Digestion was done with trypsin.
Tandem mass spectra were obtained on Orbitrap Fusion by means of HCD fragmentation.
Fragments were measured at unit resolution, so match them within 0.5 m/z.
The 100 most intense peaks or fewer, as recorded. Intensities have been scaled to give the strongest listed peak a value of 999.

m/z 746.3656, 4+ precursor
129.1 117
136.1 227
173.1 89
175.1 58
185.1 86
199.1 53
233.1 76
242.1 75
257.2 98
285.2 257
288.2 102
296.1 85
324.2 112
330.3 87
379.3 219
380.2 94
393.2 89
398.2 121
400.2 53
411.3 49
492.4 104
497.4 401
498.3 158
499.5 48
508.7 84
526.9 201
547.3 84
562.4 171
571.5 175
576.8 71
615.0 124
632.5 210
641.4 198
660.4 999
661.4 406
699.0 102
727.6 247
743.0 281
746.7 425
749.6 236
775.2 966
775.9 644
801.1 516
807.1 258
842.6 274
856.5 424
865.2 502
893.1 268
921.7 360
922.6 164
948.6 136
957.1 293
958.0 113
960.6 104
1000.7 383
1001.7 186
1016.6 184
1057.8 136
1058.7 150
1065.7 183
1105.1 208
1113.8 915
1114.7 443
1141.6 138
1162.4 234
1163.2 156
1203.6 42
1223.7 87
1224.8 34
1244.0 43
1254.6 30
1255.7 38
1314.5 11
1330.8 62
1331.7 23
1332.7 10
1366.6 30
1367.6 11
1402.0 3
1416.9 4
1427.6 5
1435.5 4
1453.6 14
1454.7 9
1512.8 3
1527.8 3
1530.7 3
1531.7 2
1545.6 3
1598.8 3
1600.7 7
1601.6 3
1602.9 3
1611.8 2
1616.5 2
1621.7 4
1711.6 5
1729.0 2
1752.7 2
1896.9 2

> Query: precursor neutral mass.
Computed: 2981.433 Da. Method: (m/z − 1.00728) × 4.

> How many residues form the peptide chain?
Its length is 26 residues.

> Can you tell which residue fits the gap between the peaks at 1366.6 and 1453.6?
With a residue mass of 87.0, serine (S) matches the gap of 87.0.

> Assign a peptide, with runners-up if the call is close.
HFIVYPPESAIQFSYKDEENGNRGGK, probability 0.99

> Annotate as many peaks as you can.
y1-H2O (129.1), Imm-Y (136.1), a2 (257.2), b2 (285.2), b6++ (379.3), b3 (398.2), y4-NH3 (400.2), b8++ (492.4), b4 (497.4), b4 isotope (498.3), y16+++ (615.0), b5 (660.4), b5 isotope (661.4), y13++ (727.6), y20+++ (743.0), y21+++ (775.2), y14++ (801.1), y15++ (865.2), y16++ (921.7), y17++ (957.1), y9 (960.6), y18++ (1000.7), y20++ (1113.8), b10 (1141.6), y21++ (1162.4), y11 (1203.6), y22++ (1244.0), b11 (1254.6), y12 (1366.6), y12 isotope (1367.6), y13 (1453.6), y13 isotope (1454.7), y14 (1600.7), y14 isotope (1601.6)

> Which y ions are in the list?
y9, y11, y12, y13, y14, y15, y16, y17, y18, y20, y21 and y22.

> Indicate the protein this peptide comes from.
Rho GTPase-activating protein 21 (Arhgap21, Q6DFV3), residues 72 to 97.